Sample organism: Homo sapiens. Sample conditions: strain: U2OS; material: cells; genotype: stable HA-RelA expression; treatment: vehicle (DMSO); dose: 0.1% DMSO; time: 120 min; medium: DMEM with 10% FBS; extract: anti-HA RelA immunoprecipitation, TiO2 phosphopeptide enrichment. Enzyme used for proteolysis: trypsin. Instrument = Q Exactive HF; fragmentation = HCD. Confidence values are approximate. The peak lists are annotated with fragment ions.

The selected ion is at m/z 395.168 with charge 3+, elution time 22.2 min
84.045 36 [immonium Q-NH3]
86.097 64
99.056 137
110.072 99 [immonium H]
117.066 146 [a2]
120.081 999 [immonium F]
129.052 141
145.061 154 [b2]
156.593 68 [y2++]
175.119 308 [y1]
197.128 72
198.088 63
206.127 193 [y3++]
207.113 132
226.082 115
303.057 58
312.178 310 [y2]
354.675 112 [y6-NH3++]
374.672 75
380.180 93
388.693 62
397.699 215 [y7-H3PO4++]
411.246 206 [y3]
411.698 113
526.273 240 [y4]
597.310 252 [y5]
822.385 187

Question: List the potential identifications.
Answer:
1. GSFS(+79.97)QADVHR: 98%

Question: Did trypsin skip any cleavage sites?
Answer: No, none.

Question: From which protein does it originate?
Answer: Transcription factor p65 (RELA, Q04206), residues 237 to 246.

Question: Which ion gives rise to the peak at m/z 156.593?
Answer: Ion: y2++. m/z: 156.593. Corresponds to the last 2 residues (HR), charge 2+.

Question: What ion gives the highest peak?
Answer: m/z 120.081 = immonium F; the immonium ion of phenylalanine.